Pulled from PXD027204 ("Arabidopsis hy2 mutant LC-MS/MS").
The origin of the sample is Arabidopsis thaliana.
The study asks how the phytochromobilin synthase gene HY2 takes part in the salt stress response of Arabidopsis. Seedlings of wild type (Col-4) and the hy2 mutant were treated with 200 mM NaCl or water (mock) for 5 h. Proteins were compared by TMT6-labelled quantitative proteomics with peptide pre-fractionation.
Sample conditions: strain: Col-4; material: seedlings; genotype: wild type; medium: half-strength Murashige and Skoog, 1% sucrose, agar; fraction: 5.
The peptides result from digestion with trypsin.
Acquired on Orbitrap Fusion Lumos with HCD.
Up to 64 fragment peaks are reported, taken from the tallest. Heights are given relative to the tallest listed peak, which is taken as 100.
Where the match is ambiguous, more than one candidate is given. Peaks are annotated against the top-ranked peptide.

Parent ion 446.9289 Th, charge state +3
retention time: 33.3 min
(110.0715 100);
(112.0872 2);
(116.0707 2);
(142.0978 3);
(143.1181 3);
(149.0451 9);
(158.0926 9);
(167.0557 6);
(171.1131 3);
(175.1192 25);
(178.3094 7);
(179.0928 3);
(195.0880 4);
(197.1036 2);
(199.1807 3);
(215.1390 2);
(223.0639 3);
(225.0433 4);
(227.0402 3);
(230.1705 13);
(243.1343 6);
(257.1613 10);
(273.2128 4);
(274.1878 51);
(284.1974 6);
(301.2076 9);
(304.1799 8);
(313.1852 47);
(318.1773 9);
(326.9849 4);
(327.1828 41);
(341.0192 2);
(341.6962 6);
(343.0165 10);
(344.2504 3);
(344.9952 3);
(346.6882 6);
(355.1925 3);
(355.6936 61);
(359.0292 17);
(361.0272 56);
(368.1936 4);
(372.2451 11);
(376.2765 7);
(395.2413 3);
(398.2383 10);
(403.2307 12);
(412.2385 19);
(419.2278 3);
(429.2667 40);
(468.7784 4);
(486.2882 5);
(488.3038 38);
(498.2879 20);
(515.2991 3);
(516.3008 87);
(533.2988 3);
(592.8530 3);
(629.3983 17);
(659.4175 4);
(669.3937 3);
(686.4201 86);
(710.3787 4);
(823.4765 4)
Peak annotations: 110.0715: immonium H, 112.0872: immonium R-NH3, 143.1181: internal GL-CO, 158.0926: y1-NH3, 171.1131: internal GL, 175.1192: y1, 195.0880: internal HG, 215.1390: internal LE-CO, 230.1705: whole tag, 243.1343: internal LE, 257.1613: y2-NH3, 273.2128: a1, 274.1878: y2, 284.1974: internal GLL, 301.2076: b1, 318.1773: b5-H2O 2+, 327.1828: b5 2+, 344.2504: a2, 346.6882: b6-H2O 2+, 355.6936: b6 2+, 372.2451: b2, 403.2307: y3, 412.2385: b7 2+, 429.2667: b3, 468.7784: b8 2+, 488.3038: a4, 498.2879: b4-H2O, 516.3008: b4, 533.2988: b9 2+, 629.3983: y5, 669.3937: y6-NH3, 686.4201: y6, 710.3787: b6
Candidate: [TMT6plex]-AAGSHGLLEVR
Assignment confidence: confident
Theoretical neutral mass: 1337.7618 Da
Error: +2.3 ppm
Bond coverage: 10 of 10
Observed mass: 1337.765 Da
Order not shown by the fragments: none